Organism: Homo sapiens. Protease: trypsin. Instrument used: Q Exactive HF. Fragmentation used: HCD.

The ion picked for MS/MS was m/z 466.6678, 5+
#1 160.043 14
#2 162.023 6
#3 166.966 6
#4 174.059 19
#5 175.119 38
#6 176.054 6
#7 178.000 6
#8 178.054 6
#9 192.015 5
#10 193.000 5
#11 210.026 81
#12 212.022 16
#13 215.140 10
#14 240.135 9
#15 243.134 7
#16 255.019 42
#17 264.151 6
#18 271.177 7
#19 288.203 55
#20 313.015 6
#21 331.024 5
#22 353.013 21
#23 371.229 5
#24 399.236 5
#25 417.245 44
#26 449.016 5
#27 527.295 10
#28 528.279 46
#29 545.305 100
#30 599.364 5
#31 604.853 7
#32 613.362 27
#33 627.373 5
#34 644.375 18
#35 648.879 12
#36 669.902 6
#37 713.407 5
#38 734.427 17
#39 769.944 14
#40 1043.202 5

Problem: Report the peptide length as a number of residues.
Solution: The peptide is 19 residues long.

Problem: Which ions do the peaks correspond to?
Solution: [(175.119, "y1+ +R"), (288.203, "y2+ +L"), (417.245, "y3+ +E"), (545.305, "y4+ +Q"), (644.375, "y5+ +V"), (371.229, "b3+ +KEL"), (613.362, "b10++"), (669.902, "b11++ +I"), (734.427, "b12++ +E"), (769.944, "b13++ +A"), (271.177, "y2-NH3+"), (399.236, "y3-H2O+"), (527.295, "y4-H2O+"), (528.279, "y4-NH3+"), (264.151, "y4-H2O++"), (240.135, "b2-H2O+"), (604.853, "b10-NH3++"), (215.140, "internal EL-CO"), (243.134, "internal EL")]

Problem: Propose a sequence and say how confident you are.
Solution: KELQKVKEEIIEAFVQELR
How sure: 99%

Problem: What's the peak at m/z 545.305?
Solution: Assignment for m/z 545.305: y4+, i.e. the last 4 residues (QELR), charge 1+.